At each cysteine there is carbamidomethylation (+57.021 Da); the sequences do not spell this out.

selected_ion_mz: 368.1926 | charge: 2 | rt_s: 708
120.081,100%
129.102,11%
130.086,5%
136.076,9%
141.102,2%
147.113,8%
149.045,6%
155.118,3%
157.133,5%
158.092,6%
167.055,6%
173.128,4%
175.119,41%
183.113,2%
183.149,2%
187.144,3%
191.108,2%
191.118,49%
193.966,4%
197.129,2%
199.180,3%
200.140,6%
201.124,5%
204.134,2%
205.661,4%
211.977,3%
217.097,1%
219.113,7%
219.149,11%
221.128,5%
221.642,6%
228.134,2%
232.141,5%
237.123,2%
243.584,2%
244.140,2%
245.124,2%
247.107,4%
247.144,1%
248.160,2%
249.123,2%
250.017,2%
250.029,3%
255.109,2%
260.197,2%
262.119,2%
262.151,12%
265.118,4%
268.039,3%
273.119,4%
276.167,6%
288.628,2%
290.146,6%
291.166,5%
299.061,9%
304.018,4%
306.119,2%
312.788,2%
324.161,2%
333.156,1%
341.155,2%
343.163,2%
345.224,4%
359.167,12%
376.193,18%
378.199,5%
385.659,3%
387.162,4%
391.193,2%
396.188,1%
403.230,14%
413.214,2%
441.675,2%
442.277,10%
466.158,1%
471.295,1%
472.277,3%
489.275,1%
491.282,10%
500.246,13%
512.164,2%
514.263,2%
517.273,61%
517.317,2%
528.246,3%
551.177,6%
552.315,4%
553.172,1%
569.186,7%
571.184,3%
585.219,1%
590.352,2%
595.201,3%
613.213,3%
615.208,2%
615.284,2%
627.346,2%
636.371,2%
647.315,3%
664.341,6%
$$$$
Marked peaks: 120.081: immonium F, 517.273: y5, 191.118: a2, 175.119: y1, 500.246: y5-NH3, 219.113: b2, 158.092: y1-NH3, 664.341: y6, 647.315: y6-NH3, 324.161: y6-NH3^2+, 343.163: GVGE internal
Proposed peptide: AFGVGER (0.45); else AFAVDGR (0.10)
Another sequence also explains some of the peaks.
Precursor neutral mass: 734.371 Da

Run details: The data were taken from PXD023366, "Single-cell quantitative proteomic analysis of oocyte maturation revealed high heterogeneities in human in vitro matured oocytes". Taxonomy: Homo sapiens. The sample: material: oocyte (single cell); time: metaphase II; treatment: in vivo maturation. Protease for the digest: trypsin. Fragmentation: HCD; instrument: Q Exactive HF.